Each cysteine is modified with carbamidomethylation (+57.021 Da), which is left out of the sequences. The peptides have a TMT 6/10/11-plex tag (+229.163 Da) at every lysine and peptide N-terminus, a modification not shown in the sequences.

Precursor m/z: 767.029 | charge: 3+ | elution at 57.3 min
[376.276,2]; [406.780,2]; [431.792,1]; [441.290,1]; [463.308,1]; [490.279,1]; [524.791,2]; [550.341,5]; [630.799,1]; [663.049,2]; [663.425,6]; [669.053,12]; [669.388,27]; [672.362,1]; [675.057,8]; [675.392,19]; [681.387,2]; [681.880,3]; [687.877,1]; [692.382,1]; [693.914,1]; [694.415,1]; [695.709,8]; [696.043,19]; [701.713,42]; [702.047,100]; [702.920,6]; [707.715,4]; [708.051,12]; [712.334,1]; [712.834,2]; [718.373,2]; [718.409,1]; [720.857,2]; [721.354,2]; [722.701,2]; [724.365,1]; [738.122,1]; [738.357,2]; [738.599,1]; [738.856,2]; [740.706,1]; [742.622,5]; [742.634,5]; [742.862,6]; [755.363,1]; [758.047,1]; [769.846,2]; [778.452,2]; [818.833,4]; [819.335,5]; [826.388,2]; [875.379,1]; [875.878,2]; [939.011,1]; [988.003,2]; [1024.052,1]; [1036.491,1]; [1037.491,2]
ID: RKS[+79.9663]S[+79.9663]S[+79.9663]NYDISSK (probable, 90%)
Modified residues: phosphorylation on S3, phosphorylation on S4 and phosphorylation on S5 | Elemental formula: C80[13C]12H157N21[15N]3O37P3 | Calculated mass: 2298.0668 Da | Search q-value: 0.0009 | Protein match: Histone deacetylase complex subunit SAP18, putative (PF3D7_0711400, Q8IBX6) | Position in protein: 562-573 | Taxon: Plasmodium falciparum | Measured neutral mass: 2298.065 Da | Stretches of unproven order: R1-Y7
Identified fragments:
663.425 → y4
819.335 → b8^2 isotope
550.341 → y3
818.833 → b8^2
875.878 → b9^2 isotope
778.452 → y5
406.780 → b3-H3PO4^2
769.846 → b8-H3PO4^2
826.388 → b9-H3PO4^2
712.834 → b7-H3PO4^2 isotope
376.276 → y1
630.799 → b6-H3PO4^2
463.308 → y2
490.279 → b4-H3PO4^2
875.379 → b9^2
712.334 → b7-H3PO4^2

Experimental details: The material is from Plasmodium falciparum 3D7. Recorded for this sample: strain: 3D7 DiCre PP7-HA:loxP; material: schizonts (saponin-lysed parasite pellet); medium: RPMI 1640 with Albumax II in human erythrocytes; extract: SMOAC phosphopeptide enrichment, basic reversed-phase fractionation; tmt channels: vehicle (DMSO) vs rapamycin-induced PP7 disruption, 5 each; fraction: fraction 4. Proteolysis: trypsin. Instrument and fragmentation method: Orbitrap Eclipse, CID.